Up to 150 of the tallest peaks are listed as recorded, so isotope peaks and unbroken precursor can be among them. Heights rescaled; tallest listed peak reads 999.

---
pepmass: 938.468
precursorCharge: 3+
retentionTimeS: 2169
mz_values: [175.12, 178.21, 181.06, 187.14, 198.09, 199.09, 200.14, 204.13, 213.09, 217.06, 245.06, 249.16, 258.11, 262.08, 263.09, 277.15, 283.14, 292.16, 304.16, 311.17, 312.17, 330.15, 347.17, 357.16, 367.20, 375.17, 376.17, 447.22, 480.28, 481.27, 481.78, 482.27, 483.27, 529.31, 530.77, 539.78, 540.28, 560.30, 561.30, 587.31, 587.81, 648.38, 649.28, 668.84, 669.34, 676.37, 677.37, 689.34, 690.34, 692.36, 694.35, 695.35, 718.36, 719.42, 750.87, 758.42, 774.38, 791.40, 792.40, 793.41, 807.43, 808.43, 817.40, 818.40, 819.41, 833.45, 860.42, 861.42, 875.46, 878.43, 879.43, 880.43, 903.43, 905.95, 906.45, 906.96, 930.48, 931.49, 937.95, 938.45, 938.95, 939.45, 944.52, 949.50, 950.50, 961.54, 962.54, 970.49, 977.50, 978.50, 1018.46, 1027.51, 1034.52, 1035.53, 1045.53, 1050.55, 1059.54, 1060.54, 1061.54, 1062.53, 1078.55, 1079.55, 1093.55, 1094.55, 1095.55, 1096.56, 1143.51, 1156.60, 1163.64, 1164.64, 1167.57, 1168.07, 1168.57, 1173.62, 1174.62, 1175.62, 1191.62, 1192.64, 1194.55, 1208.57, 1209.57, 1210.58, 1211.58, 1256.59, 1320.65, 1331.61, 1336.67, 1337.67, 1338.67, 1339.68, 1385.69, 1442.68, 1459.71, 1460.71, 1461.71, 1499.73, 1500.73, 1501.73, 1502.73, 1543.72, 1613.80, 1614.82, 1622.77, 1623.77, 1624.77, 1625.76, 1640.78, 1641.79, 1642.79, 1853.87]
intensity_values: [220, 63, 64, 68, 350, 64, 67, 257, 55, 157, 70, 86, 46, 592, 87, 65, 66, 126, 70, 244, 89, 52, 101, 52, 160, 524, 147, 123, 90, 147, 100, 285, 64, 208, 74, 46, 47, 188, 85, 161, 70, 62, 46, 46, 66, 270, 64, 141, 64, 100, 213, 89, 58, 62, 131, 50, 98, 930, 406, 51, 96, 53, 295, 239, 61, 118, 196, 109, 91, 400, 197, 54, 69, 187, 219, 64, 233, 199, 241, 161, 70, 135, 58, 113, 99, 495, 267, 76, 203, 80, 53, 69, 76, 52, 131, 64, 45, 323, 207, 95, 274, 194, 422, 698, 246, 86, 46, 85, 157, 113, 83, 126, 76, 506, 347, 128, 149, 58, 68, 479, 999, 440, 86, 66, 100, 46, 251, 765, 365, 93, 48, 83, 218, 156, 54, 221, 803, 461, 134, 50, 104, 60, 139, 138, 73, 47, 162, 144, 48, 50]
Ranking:
1. RLSTAFDSVTLYGNDPDLRPDIYGK, 99%
Explained intensity: 48% | Bonds covered: 14 of 24 | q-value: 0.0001 | From protein: Fused isobutyryl-CoA mutase (icmF, A5FHG1) | Position in protein: 631-655 | Species: Flavobacterium johnsoniae | Residues whose order the peaks leave open: R1-A5, G13-D15, P16-D17, L18-R19, P20-D21, G24-K25
Fragment matches: 204.13 is y(2); 213.09 is int DP; 249.16 is int LY-CO; 277.15 is int LY; 367.20 is y(3); 480.28 is y(4); 481.27 is y(8)++; 481.78 is y(8)++ isotope; 482.27 is int PDLR; 483.27 is int PDLR isotope; 529.31 is b(5); 530.77 is b(10)-H2O++; 539.78 is b(10)++; 540.28 is b(10)++ isotope; 587.31 is y(10)++; 587.81 is y(10)++ isotope; 648.38 is a(6); 669.34 is b(12)-NH3++; 676.37 is b(6); 677.37 is b(6) isotope; 692.36 is y(6); 694.35 is int PDLRPD; 695.35 is int PDLRPD isotope; 774.38 is b(7)-NH3; 791.40 is b(7); 792.40 is b(7) isotope; 793.41 is b(7) 2nd isotope; 860.42 is b(8)-H2O; 861.42 is b(8)-H2O isotope; 878.43 is b(8); 879.43 is b(8) isotope; 880.43 is b(8) 2nd isotope; 944.52 is y(8)-NH3; 949.50 is a(9); 950.50 is a(9) isotope; 961.54 is y(8); 962.54 is y(8) isotope; 977.50 is b(9); 978.50 is b(9) isotope; 1050.55 is a(10); 1059.54 is y(9)-NH3; 1060.54 is b(10)-H2O; 1061.54 is b(10)-H2O isotope; 1062.53 is b(10)-H2O 2nd isotope; 1078.55 is b(10); 1079.55 is b(10) isotope; 1156.60 is y(10)-NH3; 1163.64 is a(11); 1164.64 is a(11) isotope; 1167.57 is b(21)++; 1168.07 is b(21)++ isotope; 1168.57 is b(21)++ 2nd isotope; 1173.62 is y(10); 1174.62 is y(10) isotope; 1175.62 is y(10) 2nd isotope; 1191.62 is b(11); 1320.65 is y(24)-NH3++; 1337.67 is b(12)-NH3; 1338.67 is b(12)-NH3 isotope; 1339.68 is b(12)-NH3 2nd isotope; 1442.68 is y(13)-NH3; 1459.71 is y(13); 1460.71 is y(13) isotope; 1461.71 is y(13) 2nd isotope; 1622.77 is y(14); 1623.77 is y(14) isotope; 1624.77 is y(14) 2nd isotope; 1625.76 is y(14) 3rd isotope; 1640.78 is b(15); 1641.79 is b(15) isotope; 1642.79 is b(15) 2nd isotope

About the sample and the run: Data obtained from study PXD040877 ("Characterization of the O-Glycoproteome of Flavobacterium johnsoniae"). Species of origin: Flavobacterium johnsoniae UW101. Sample conditions: strain: UW101; material: soluble fraction; extract: SDS-PAGE gel bands, trypsin digest. Enzymatic digestion was performed using trypsin. The instrument in this experiment was Orbitrap Fusion Lumos.